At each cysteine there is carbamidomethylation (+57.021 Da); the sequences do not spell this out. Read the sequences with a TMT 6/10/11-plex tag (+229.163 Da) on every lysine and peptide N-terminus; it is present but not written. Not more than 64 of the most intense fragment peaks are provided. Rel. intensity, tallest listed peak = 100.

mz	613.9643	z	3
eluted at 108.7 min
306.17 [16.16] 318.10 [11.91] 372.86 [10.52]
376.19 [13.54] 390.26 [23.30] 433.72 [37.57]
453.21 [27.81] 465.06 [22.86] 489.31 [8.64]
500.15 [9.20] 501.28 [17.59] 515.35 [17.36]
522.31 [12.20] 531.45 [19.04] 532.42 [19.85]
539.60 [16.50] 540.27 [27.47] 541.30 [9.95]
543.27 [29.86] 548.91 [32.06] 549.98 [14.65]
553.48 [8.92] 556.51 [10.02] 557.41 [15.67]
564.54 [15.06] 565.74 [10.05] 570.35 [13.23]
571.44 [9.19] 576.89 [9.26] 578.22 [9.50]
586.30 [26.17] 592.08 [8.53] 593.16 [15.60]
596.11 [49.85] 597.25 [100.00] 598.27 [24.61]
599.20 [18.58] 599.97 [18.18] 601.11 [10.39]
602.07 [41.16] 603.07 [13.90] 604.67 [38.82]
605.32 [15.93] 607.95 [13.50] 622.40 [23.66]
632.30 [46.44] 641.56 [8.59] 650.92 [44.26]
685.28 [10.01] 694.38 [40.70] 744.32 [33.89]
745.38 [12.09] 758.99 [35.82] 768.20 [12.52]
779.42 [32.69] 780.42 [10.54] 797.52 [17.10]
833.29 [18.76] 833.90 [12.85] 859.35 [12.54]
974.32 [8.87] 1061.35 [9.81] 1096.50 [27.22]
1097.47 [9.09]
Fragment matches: 306.17: y2 +MR; 453.21: y3 +F; 540.27: y4 +S; 597.25: y5 +G; 744.32: y6 +F; 372.86: y6++; 859.35: y7 +D; 974.32: y8 +D; 1061.35: y9 +S; 531.45: y9++; 604.67: y10++ +F; 501.28: b3 +ALS; 632.30: b4 +M; 779.42: b5 +F; 433.72: b6++ +S; 1096.50: b8 +DD; 548.91: b8++; 622.40: b9++ +F; 650.92: b10++ +G; 694.38: b11++ +S; 833.29: b13++ +FM; 758.99: b12-H2O++; 522.31: y9-H2O++ or y4-H2O; 607.95: precursor-H2O+++; 541.30: y4 M+1; 598.27: y5 M+1; 745.38: y6 M+1; 780.42: b5 M+1; 1097.47: b8 M+1
Top hit: ALSMFSDDFGSFMR [secure]
Modified residues: only the fixed ones; Chemical formula: C79[13C]4H123N18[15N]O24S2; Error: +9.6 ppm; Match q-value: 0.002

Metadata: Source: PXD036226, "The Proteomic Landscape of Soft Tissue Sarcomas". Sample source (organism): Homo sapiens. Sample conditions: material: formalin-fixed paraffin-embedded tumour tissue; clinical group: soft tissue sarcoma; mixed: 10 sarcoma patient samples plus pooled reference; fraction: high-pH fraction 04. The digesting enzyme was trypsin. Instrument: Orbitrap Fusion Lumos (fragmentation by CID). Fragment tolerance: 0.5 m/z.